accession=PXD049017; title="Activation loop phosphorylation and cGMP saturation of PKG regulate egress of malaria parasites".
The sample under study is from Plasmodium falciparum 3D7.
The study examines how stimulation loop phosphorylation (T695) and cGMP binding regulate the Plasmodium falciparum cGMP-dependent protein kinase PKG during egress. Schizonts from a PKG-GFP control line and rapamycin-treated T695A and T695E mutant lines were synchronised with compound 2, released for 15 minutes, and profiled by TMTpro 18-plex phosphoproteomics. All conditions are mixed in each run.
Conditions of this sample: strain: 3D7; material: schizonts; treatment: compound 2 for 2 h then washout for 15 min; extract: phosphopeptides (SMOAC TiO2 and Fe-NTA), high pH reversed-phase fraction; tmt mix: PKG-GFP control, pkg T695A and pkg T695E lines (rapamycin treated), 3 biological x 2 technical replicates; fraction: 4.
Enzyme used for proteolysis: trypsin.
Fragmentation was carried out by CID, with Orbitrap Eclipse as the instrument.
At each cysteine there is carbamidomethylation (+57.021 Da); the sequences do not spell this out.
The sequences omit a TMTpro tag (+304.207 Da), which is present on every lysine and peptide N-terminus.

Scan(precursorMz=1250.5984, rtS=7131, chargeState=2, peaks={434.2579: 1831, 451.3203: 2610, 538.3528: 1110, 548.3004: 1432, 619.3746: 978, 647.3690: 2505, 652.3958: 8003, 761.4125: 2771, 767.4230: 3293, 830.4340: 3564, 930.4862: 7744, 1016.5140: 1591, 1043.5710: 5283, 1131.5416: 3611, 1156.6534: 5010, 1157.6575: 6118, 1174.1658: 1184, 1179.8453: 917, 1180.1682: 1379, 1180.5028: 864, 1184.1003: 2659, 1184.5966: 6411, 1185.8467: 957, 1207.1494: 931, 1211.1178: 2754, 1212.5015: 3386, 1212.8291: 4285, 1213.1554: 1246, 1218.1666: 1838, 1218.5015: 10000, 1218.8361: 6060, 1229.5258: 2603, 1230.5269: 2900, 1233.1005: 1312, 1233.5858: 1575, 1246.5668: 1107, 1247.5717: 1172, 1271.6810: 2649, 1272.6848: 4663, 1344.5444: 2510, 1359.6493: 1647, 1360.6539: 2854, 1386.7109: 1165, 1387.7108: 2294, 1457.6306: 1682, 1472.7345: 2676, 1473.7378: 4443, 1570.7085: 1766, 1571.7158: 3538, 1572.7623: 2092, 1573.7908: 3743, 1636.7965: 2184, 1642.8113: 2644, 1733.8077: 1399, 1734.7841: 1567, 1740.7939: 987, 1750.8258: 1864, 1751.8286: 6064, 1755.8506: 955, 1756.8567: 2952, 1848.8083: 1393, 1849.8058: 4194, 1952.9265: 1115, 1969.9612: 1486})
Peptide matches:
  ENVNS(ph)WDDIIYDNSK: 99%
Modifications: phosphorylation on S5; Chemical formula: C94[13C]14H165N22[15N]4O39P; Theoretical neutral mass: 2499.1816 Da; Explained intensity: 51%; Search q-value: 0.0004; Source protein: Protein phosphatase PPM12, putative (PF3D7_0704800, Q8IC22); Residues: 374-388; Protein's organism: Plasmodium falciparum; Precursor neutral mass: 2499.182 Da; Residues whose order the peaks leave open: S5-W6
Peak labels:
- 434.26: b(1)
- 451.32: y(1)
- 538.35: y(2)
- 548.30: b(2)
- 619.37: a(3)
- 647.37: b(3)
- 652.40: y(3)
- 761.41: b(4)
- 767.42: y(4)
- 830.43: b(5)-H3PO4
- 930.49: y(5)
- 1016.51: b(6)-H3PO4
- 1043.57: y(6)
- 1131.54: b(7)-H3PO4
- 1156.65: y(7)
- 1157.66: y(7) isotope
- 1212.50: b(7)-NH3
- 1229.53: b(7)
- 1230.53: b(7) isotope
- 1246.57: b(8)-H3PO4
- 1247.57: b(8)-H3PO4 isotope
- 1271.68: y(8)
- 1344.54: b(8)
- 1359.65: b(9)-H3PO4
- 1386.71: y(9)
- 1457.63: b(9)
- 1472.73: b(10)-H3PO4
- 1473.74: b(10)-H3PO4 isotope
- 1570.71: b(10)
- 1750.83: b(12)-H3PO4
- 1755.85: y(12)-H3PO4
- 1848.81: b(12)